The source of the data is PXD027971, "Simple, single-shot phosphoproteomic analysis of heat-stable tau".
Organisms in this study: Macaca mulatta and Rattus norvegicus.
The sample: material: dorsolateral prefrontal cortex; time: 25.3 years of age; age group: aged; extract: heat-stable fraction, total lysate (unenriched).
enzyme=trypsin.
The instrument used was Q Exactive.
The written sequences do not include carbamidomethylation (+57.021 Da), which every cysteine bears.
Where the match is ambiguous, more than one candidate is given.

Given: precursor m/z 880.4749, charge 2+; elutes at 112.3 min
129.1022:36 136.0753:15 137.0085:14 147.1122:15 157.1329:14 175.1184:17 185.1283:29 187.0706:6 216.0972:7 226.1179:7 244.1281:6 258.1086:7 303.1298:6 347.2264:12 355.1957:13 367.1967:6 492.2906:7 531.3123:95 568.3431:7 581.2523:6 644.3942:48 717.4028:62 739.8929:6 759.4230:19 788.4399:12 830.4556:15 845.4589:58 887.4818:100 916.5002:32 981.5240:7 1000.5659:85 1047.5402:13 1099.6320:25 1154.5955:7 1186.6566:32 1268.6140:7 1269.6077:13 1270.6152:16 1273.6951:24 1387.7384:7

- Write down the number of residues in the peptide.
  Peptide length = 18 residues.

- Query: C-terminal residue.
  That is lysine (K).

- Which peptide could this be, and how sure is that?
  LASTNSSVLGADLPSSLK
Estimated probability: 99%

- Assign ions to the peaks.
  147.1122 [y1]; 347.2264 [y3]; 531.3123 [y5]; 644.3942 [y6]; 759.4230 [y7]; 830.4556 [y8]; 887.4818 [y9]; 1000.5659 [y10]; 1099.6320 [y11]; 1186.6566 [y12]; 1273.6951 [y13]; 1387.7384 [y14]; 185.1283 [b2]; 129.1022 [y1-18]; 355.1957 [b4-18]; 157.1329 [a2]; 216.0972 [TN internal]; 303.1298 [STN internal]
Likely co-fragmented peptide: GEQEYSQQKEEEEMAGAPQGLFR (3+), giving 175.1184 [y1]; 187.0706 [b2]; 492.2906 [y4]; 717.4028 [y6]; 788.4399 [y7]; 845.4589 [y8]; 916.5002 [y9]; 1047.5402 [y10]